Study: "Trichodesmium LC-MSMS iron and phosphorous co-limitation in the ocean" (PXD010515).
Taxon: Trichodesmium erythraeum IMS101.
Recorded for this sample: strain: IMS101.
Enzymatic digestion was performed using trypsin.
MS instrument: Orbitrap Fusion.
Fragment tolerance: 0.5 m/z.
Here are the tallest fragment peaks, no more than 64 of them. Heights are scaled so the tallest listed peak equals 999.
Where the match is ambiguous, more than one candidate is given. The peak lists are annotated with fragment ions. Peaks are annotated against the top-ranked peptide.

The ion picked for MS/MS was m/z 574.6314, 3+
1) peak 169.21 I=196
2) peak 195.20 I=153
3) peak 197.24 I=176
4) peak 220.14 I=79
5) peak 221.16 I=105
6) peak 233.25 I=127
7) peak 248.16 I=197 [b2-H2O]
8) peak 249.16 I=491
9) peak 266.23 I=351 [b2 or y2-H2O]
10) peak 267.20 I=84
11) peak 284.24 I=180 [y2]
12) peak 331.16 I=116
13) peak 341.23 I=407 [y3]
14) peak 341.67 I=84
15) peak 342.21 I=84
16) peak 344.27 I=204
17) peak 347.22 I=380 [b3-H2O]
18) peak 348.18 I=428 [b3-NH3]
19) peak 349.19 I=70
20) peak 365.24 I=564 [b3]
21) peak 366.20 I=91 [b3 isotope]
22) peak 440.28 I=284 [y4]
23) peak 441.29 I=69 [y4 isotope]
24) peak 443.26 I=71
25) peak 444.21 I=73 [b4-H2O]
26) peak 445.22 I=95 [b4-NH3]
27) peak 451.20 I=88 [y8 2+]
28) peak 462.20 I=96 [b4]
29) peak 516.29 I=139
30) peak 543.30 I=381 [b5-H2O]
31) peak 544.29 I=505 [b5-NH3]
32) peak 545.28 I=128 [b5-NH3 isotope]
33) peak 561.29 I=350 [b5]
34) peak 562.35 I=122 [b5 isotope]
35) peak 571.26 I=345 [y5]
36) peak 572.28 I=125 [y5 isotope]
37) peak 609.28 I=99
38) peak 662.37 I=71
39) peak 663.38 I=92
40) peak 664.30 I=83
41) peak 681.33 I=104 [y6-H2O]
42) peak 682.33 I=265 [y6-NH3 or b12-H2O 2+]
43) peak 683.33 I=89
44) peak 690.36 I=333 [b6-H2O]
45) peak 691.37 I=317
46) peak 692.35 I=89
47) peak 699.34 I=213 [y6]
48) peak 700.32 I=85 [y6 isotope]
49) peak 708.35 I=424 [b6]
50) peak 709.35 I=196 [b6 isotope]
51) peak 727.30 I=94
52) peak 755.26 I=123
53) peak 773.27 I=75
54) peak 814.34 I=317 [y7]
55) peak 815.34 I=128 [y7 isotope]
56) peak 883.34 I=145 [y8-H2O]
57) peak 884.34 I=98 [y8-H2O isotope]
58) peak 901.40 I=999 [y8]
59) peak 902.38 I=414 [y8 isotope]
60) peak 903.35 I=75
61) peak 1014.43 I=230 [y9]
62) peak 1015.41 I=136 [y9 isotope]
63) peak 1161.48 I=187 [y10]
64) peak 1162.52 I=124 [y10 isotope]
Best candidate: QHVPVFISDQMVGHK
Chance of being right: 99%
Next best: none
PTMs: none
Monoisotopic mass: 1720.8719 Da
Precursor mass error: +0.3 ppm
Protein: Small ribosomal subunit protein uS19 (rpsS, Q110B1)
Residues: 56-70
Taxon: Trichodesmium erythraeum
Measured neutral mass: 1720.872 Da
Order taken from the database: Q1-V3, H14-K15